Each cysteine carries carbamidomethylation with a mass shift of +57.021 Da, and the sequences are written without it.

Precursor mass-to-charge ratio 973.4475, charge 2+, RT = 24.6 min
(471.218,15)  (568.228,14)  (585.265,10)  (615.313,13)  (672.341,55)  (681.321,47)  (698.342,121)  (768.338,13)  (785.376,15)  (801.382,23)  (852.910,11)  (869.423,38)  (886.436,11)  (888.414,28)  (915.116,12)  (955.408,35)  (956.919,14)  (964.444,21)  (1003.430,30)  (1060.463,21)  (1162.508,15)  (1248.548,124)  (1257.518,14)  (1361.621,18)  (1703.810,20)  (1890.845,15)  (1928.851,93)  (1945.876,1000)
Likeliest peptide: DQINNISTGDSEGPAWNK
Posterior probability: 99%
Formula: C81H124N24O32
Calculated monoisotopic mass: 1944.8813 Da
Explained intensity: 86%
Bond coverage: 10 of 17
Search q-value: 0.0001
Taxon: Periconia digitata
Order taken from the database: D1-N4, P14-K18
Fragment matches: parent (1945.876); y(12) (1248.548); b(6) (698.342); y(6) (672.341); y(13)++ (681.321); y(9) (1003.430); y(8) (888.414); y(7) (801.382); parent-H2O++ (964.444); y(10) (1060.463); y(13) (1361.621); b(4) (471.218); b(7) (785.376); b(5)-NH3 (568.228); b(12)-NH3 (1257.518); y(5) (615.313); b(7)-NH3 (768.338); b(8) (886.436); b(5) (585.265)

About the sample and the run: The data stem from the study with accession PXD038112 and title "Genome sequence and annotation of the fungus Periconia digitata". The specimen is from Periconia digitata. The sample: strain: Y3 (CNCM I-4278); material: mycelium. The protease used was trypsin. The measurements were made on timsTOF Pro.